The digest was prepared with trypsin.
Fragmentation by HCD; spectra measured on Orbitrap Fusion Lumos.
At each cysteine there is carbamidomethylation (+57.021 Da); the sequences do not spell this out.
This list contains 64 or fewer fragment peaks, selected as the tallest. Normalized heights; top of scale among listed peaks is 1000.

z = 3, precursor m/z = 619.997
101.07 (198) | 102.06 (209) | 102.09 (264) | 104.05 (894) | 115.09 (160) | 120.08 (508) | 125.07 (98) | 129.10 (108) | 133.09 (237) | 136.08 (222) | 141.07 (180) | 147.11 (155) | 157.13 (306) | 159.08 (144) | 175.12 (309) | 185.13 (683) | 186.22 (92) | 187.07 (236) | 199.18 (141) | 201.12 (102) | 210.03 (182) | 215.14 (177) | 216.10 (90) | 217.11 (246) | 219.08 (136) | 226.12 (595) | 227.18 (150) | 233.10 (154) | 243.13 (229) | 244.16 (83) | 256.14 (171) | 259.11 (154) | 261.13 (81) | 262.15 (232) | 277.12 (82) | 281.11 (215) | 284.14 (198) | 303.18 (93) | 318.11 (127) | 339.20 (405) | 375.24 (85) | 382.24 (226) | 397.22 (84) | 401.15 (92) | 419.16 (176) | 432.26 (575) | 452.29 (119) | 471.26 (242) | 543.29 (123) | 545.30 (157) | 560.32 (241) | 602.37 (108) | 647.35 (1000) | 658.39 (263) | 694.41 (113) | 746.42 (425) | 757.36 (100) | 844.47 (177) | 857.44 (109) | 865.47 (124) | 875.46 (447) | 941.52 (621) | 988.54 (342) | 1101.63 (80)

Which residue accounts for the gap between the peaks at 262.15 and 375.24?
The match is leucine or isoleucine (L/I): gap 113.09, residue mass 113.08.

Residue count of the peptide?
17 residues long.

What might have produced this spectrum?
- ADMTPQLLLEVSQGLSR, 0.99

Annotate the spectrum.
y6 647.35 | immonium M 104.05 | y4 432.26 | y8 875.46 | y7 746.42 | internal PQL 339.20 | y9 988.54 | y1 175.12 | y5 560.32 | b2 187.07 | y2 262.15 | immonium E 102.06 | immonium Q 101.07 | b4 419.16 | a2 159.08 | b3 318.11 | y5-NH3 543.29 | internal PQLL 452.29 | internal PQLLLE 694.41 | y8-H2O 857.44 | b7 757.36 | b4-H2O 401.15 | y3 375.24 | y10 1101.63

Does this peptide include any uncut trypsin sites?
No.

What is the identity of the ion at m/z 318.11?
The signal at m/z 318.11 corresponds to b3, namely the first 3 residues (ADM), charge 1+.

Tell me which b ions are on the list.
b2, b3, b4 and b7.

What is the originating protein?
Talin rod domain-containing protein 1 (TLNRD1, Q9H1K6), residues 173 to 189.